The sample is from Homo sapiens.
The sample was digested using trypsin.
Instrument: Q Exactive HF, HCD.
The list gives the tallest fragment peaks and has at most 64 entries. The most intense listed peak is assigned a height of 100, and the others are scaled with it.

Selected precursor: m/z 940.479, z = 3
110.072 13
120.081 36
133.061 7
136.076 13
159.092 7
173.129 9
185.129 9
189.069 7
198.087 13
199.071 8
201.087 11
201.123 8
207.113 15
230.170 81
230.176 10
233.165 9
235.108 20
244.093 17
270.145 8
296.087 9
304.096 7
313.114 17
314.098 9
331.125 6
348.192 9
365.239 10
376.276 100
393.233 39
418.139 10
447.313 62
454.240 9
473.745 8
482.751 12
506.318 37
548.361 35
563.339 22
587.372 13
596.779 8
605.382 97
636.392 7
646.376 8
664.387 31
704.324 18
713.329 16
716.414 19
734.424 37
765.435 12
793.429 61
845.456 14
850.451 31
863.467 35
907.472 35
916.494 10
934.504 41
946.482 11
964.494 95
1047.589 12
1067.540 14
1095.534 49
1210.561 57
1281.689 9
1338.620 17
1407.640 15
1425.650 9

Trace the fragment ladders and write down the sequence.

Given a precursor m/z of 940.479 and a charge of 3+, the neutral mass equals 2818.415 Da.

We read the y series from the C-terminus, starting from water plus a proton (19.018):
y1 376.276: +357.258 = K(+229.16)
y2 447.313: +71.037 = A
y3 548.361: +101.048 = T
y4 605.382: +57.021 = G
y5 734.424: +129.042 = E
y6 863.467: +129.043 = E
y7 934.504: +71.037 = A
y8 1047.589: +113.085 = L/I
y10 1281.689: +234.100 = a gap that fits A + Y, or F + S, or H + P (order open)
From: last y ion; to: whole peptide (MH+); difference: 1537.73 = residues not identified by this step

b fragments, read from the N-terminus, starting with one proton (1.007):
b1 393.233: +392.226 = Y with the terminal +229.16
b2 506.318: +113.085 = L/I
b3 563.339: +57.021 = G
b4 664.387: +101.048 = T
b5 793.429: +129.042 = E
b6 850.451: +57.022 = G
b7 907.472: +57.021 = G
b8 964.494: +57.022 = G
b9 1095.534: +131.040 = M
b10 1210.561: +115.027 = D
b11 1338.620: +128.059 = Q
b12 1425.650: +87.030 = S

Across the two ladders, b 1425.650 to the complement of y 1281.689: 113.09 = L/I

Combined: [+229.1629]-YLGTEGGGMDQSL[234.100 Da]LAEEGTAK[+229.1629]. These steps give only the mass of each gap. Each L may be isoleucine.

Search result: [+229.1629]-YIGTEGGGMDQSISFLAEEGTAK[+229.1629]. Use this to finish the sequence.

SF accounts for the 234.100 gap (calc. 234.100).
Total: 2818.410 Da calculated, 2818.415 Da from the precursor.

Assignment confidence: 99%
Explained peaks:
m/z 120.081: immonium F
m/z 136.076: immonium Y
m/z 173.129: internal SI-CO
m/z 185.129: internal LA
m/z 189.069: internal GM
m/z 201.087: internal AE
m/z 201.123: internal SI
m/z 207.113: internal SF-CO
m/z 230.170: whole tag
m/z 235.108: internal SF
m/z 244.093: internal DQ
m/z 304.096: internal GMD
m/z 313.114: internal DQS-H2O
m/z 331.125: internal DQS
m/z 348.192: internal ISF
m/z 365.239: a1
m/z 376.276: y1
m/z 393.233: b1
m/z 447.313: y2
m/z 506.318: b2
m/z 548.361: y3
m/z 563.339: b3
m/z 587.372: y4-H2O
m/z 605.382: y4
m/z 636.392: a4
m/z 646.376: b4-H2O
m/z 664.387: b4
m/z 716.414: y5-H2O
m/z 734.424: y5
m/z 765.435: a5
m/z 793.429: b5
m/z 845.456: y6-H2O
m/z 850.451: b6
m/z 863.467: y6
m/z 907.472: b7
m/z 916.494: y7-H2O
m/z 934.504: y7
m/z 946.482: b8-H2O
m/z 964.494: b8
m/z 1047.589: y8
m/z 1067.540: a9
m/z 1095.534: b9
m/z 1210.561: b10
m/z 1281.689: y10
m/z 1338.620: b11
m/z 1407.640: b12-H2O
m/z 1425.650: b12